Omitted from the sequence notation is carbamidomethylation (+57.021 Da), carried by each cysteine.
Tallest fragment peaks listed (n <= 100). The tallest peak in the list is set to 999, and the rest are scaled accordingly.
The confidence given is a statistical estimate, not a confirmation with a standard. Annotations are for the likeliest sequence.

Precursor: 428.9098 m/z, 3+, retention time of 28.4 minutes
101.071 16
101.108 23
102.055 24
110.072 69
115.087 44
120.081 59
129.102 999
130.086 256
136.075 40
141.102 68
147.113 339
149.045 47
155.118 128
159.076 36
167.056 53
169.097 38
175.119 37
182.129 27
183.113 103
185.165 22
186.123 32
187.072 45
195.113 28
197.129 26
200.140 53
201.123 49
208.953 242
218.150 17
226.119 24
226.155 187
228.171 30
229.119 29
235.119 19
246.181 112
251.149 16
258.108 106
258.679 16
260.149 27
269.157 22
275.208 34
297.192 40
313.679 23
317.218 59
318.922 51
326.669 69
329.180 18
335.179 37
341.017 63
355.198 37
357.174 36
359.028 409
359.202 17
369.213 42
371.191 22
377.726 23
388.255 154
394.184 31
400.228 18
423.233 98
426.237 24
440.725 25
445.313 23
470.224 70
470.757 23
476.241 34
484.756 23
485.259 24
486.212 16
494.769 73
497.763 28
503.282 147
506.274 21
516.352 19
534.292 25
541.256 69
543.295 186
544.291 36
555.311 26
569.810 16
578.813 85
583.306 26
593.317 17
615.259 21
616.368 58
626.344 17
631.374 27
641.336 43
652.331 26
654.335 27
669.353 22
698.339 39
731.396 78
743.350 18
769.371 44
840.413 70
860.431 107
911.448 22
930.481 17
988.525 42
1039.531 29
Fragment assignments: {"y1-H2O": 129.10, "y1": 147.11, "y1-NH3": 130.09, "y10^2": 543.30, "y4": 388.26, "y5": 503.28, "y2": 246.18, "y8": 860.43, "int(DAA)": 258.11, "b2-NH3": 183.11, "precursor-NH3^3": 423.23, "y11^2": 578.81, "y7": 731.40, "y9^2": 494.77, "int(PKED)": 470.22, "b6-NH3^2": 326.67, "y3": 317.22, "y6": 616.37, "b2": 200.14, "y9": 988.53, "b3": 297.19, "int(PKEDID)": 698.34, "b6^2": 335.18, "int(PKE)": 355.20, "int(DAAV)": 357.17, "b9-NH3^2": 476.24, "y2-H2O": 228.17, "b10": 1039.53, "b2-H2O": 182.13, "int(PKEDI)": 583.31, "b6-NH3": 652.33, "y10-H2O^2": 534.29, "b8-NH3^2": 440.73, "int(APKE)": 426.24, "b9^2 M+1": 485.26, "imm E": 102.06, "b9^2": 484.76, "a1": 101.11, "b5-NH3^2": 269.16, "int(IDAA)": 371.19, "b6": 669.35, "b11^2": 569.81}
Putative peptide: KAPKEDIDAAVK
Reliability: confident
Modified residues: none
Elemental formula: C56H97N15O19
Theoretical neutral mass: 1283.7085 Da
Explained intensity: 58%
Bond coverage: 11 of 11
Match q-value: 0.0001
Source protein: Bifunctional glutamate/proline--tRNA ligase (Eprs1, Q8CGC7)
Protein's organism: Mus musculus
Observed mass: 1283.708 Da

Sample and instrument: The sample comes from Mus musculus. Sample details: strain: E14 mouse embryonic stem cells; material: cell lysate; genotype: stable expression of human PADI4; extract: cyclic peptide pull-down. Enzymatic digestion was performed using trypsin. Spectra were acquired by HCD fragmentation; the instrument was Q Exactive.